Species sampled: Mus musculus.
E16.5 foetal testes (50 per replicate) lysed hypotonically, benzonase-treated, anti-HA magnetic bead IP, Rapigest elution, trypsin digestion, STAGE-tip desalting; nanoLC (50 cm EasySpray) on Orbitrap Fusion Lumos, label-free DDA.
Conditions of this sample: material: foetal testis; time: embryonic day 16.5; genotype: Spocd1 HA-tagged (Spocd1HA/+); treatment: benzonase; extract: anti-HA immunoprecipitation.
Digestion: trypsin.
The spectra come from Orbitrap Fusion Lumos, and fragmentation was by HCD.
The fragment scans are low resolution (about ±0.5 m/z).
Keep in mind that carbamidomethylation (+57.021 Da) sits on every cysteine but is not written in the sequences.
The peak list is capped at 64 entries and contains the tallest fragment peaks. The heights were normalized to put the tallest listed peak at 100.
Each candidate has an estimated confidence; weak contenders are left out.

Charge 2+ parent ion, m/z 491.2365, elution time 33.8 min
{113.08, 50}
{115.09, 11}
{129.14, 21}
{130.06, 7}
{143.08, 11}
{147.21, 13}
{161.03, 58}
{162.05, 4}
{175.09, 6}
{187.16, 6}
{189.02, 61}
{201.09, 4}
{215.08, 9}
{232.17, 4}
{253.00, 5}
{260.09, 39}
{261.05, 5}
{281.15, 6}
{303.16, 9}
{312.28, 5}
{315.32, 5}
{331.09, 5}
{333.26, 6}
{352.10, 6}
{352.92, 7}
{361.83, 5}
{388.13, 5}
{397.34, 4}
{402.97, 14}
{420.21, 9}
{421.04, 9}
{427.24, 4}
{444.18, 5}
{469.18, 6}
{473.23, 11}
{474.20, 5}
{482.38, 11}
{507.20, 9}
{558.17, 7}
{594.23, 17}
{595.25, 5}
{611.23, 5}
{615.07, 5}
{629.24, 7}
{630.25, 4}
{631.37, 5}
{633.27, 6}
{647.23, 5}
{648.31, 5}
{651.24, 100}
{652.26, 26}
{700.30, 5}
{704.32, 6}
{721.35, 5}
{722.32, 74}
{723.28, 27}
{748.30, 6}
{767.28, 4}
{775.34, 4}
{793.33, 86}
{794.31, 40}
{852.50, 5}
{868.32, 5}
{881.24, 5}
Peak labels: 129.14 is y1-H2O | 147.21 is y1 | 161.03 is a2 | 189.02 is b2 | 232.17 is a3 | 260.09 is b3 | 303.16 is a4 | 331.09 is b4 | 333.26 is y3 | 388.13 is b5 | 420.21 is y4 | 482.38 is prec-H2O²⁺ | 507.20 is y5 | 594.23 is y6 | 595.25 is y6+i | 633.27 is y7-H2O | 651.24 is y7 | 652.26 is y7+i | 704.32 is y8-H2O | 722.32 is y8 | 723.28 is y8+i | 775.34 is y9-H2O | 793.33 is y9 | 794.31 is y9+i
Ranking:
  GMAAGSSSSVK | 0.99
Mods: none; Elemental formula: C38H68N12O16S; Calculated mass: 980.4597 Da; Backbone bonds with an ion: 8 of 10; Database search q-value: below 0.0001; Order taken from the database: G1-M2, S9-V10